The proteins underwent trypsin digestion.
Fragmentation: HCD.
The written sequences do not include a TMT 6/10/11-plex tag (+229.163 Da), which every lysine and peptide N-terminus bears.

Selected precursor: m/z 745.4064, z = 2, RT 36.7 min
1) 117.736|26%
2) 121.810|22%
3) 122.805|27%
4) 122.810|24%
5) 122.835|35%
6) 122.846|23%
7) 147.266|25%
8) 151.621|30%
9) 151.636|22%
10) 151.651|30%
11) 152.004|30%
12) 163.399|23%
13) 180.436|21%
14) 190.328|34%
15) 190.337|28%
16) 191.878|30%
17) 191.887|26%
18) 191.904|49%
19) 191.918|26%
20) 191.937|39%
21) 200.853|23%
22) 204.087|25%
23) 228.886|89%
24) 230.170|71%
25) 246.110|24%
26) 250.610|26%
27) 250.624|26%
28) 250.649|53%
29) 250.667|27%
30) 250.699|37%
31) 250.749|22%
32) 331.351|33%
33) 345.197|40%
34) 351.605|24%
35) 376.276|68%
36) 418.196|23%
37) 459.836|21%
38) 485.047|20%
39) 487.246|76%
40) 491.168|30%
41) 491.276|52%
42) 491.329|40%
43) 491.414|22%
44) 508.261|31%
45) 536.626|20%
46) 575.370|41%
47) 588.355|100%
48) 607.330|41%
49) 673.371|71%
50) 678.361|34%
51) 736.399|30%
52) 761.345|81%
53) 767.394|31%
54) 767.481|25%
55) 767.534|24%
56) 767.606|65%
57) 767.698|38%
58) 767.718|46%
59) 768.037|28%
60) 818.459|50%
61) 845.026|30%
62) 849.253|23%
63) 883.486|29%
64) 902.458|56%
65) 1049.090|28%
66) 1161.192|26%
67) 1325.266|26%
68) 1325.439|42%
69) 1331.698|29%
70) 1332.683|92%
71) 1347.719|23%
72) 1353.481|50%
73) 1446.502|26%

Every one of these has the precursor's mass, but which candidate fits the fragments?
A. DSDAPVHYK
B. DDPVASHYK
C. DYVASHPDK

The answer is C. Matched b and y fragment ions: 2 for A, 2 for B and 8 for C.

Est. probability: 0.99
Marked peaks: 230.170 -> whole tag, 345.197 -> b1, 376.276 -> y1, 508.261 -> b2, 588.355 -> y3, 607.330 -> b3, 678.361 -> b4, 736.399 -> precursor-H2O^2, 883.486 -> y6, 902.458 -> b6